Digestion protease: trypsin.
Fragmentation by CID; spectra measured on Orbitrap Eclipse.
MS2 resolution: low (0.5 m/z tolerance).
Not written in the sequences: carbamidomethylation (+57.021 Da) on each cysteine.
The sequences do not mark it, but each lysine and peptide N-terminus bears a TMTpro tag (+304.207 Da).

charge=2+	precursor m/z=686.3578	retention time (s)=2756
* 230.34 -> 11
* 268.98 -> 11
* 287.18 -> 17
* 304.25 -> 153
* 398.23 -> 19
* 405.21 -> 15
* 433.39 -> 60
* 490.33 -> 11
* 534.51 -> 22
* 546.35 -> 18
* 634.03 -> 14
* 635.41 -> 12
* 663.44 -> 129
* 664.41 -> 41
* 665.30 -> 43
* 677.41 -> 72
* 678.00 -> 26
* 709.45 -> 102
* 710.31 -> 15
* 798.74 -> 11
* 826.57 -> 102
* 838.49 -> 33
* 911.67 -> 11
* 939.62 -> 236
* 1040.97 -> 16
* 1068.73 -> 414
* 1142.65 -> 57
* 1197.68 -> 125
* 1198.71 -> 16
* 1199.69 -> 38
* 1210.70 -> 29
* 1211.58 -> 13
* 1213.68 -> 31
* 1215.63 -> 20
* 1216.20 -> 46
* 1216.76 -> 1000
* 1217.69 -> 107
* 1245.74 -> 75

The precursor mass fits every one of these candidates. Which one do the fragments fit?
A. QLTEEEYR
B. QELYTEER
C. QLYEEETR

Selected: C, QLYEEETR. Match counts for b and y ions: 5 for A, 8 for B and 10 for C.

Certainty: secure
Labelled peaks:
a6: 1068.73
y7: 939.62
y5: 663.44
b7: 1197.68
y6: 826.57
b3: 709.45
p-H2O++: 677.41
b1: 433.39
y5 isotope: 664.41
b4: 838.49
y4: 534.51
b7 isotope: 1198.71
b3 isotope: 710.31